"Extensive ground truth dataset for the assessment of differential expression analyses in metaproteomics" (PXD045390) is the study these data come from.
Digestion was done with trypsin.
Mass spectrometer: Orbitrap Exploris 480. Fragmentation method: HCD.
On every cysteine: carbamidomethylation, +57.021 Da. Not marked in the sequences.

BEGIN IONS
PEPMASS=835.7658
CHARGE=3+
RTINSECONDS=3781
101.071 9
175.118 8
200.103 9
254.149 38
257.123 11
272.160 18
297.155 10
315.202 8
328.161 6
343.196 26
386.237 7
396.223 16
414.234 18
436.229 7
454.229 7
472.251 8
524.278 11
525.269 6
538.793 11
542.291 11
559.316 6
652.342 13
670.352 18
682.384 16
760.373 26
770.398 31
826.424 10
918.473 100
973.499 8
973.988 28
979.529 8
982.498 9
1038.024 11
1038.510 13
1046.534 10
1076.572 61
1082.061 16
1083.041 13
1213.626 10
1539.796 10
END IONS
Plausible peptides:
  GTLAAQQPAQPTQHPPAEPLPAER, probability 0.99
Mods: none; Elemental formula: C109H173N33O35; Monoisotopic mass: 2504.2772 Da; Precursor error: -0.6 ppm; Explained intensity: 87%; Neutral mass: 2504.276 Da; Order not shown by the fragments: G1-L3, P8-Q10, P11-Q13, P16-E18, P19-L20, P21-E23
Identified fragments: 101.071 (immonium Q) | 175.118 (y1) | 200.103 (AQ internal) | 254.149 (b3-H2O) | 257.123 (QQ internal) | 272.160 (b3) | 297.155 (QPA internal) | 315.202 (a4) | 328.161 (AQQ internal) | 343.196 (b4) | 386.237 (a5) | 396.223 (b5-H2O) | 414.234 (b5) | 472.251 (y4) | 524.278 (b6-H2O) | 525.269 (b6-NH3) | 538.793 (y10²⁺) | 542.291 (b6) | 652.342 (b7-H2O) | 670.352 (b7) | 682.384 (y6) | 770.398 (y14²⁺) | 918.473 (y17²⁺) | 973.499 (y18-H2O²⁺) | 973.988 (y18-NH3²⁺) | 979.529 (y9) | 982.498 (y18²⁺) | 1038.024 (y19-NH3²⁺) | 1046.534 (y19²⁺) | 1076.572 (y10) | 1082.061 (y20²⁺) | 1213.626 (y11) | 1539.796 (y14)